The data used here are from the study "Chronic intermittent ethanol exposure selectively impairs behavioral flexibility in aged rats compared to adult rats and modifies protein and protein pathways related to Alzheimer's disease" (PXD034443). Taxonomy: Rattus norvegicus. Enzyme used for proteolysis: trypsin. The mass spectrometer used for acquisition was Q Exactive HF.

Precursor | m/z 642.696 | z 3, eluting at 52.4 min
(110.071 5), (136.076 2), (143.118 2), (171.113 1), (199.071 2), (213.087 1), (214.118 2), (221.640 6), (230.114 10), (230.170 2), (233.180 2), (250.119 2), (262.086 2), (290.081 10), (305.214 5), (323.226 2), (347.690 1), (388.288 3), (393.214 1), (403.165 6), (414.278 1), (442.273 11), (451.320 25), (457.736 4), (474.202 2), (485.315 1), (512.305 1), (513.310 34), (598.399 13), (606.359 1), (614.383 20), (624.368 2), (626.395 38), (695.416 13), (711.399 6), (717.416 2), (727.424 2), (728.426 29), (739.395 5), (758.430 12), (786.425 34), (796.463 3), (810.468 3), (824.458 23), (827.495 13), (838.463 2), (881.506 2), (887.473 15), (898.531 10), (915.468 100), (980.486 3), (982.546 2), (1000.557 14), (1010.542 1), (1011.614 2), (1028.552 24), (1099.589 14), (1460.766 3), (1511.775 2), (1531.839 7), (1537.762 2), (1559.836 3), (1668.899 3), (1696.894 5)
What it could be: {"(+304.21)-HAIC(+57.02)EIAVNYK(+304.21)": 0.99}
Mods: a TMTpro tag on the N-terminus, carbamidomethylation on C4 and a TMTpro tag on K11 | Chemical formula: C74[13C]14H142N18[15N]4O23S | Explained intensity: 81% | Backbone bonds with an ion: 10 of 10 | Order taken from the database: none
Annotated peaks: immonium H 110.071, immonium Y 136.076, int(AV-CO) 143.118, int(AV) 171.113, int(VN) 214.118, b1^2+ 221.640, int(C(+57.02)E-CO) 262.086, int(C(+57.02)E) 290.081, tag ion 305.214, int(IC(+57.02)E) 403.165, a1 414.278, b1 442.273, y1 451.320, int(AIC(+57.02)E) 474.202, a2 485.315, b2 513.310, a3 598.399, y2 614.383, b3 626.395, y3-NH3 711.399, y3 728.426, a4 758.430, b4 786.425, y4-NH3 810.468, y4 827.495, y5-NH3 881.506, a5 887.473, y5 898.531, b5 915.468, a6 1000.557, b6-H2O 1010.542, y6 1011.614, b6 1028.552, b7 1099.589